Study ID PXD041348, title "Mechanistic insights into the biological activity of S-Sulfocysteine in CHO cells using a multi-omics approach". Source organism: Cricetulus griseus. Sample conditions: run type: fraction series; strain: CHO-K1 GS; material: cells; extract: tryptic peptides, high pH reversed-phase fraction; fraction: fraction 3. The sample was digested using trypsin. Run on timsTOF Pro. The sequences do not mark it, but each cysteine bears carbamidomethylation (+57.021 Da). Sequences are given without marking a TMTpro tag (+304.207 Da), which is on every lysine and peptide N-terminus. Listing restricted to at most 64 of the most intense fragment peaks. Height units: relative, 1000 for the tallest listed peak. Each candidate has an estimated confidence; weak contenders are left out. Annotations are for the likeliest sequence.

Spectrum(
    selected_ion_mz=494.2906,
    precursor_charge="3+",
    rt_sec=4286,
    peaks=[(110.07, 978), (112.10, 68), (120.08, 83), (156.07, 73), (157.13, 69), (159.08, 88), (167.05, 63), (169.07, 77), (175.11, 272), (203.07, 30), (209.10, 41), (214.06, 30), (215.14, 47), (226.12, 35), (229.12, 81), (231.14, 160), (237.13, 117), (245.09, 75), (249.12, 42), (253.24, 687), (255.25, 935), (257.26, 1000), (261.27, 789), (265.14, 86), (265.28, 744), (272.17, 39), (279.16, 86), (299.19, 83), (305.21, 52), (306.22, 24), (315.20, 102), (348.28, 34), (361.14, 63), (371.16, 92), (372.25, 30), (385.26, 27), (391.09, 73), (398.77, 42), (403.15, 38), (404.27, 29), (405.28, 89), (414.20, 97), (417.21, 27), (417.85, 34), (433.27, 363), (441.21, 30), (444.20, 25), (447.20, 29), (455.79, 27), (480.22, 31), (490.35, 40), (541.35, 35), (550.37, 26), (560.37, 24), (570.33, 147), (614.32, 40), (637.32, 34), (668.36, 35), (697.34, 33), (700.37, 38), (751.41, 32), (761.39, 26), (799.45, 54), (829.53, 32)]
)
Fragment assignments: H immonium 110.07, y2 272.17, y3 385.26, a1 405.28, b1 433.27, b2 570.33, y5 614.32
Plausible peptides:
1. QHLLANDIPR: 0.95
Modified residues: only the fixed ones
Chemical formula: C59[13C]7H110N18[15N]2O18
Precursor mass error: +1.2 ppm
Backbone bonds with an ion: 5 of 9
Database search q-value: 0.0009
Species: Cricetulus griseus
Residues the ladder does not order: L3-A5, N6-D7, P9-R10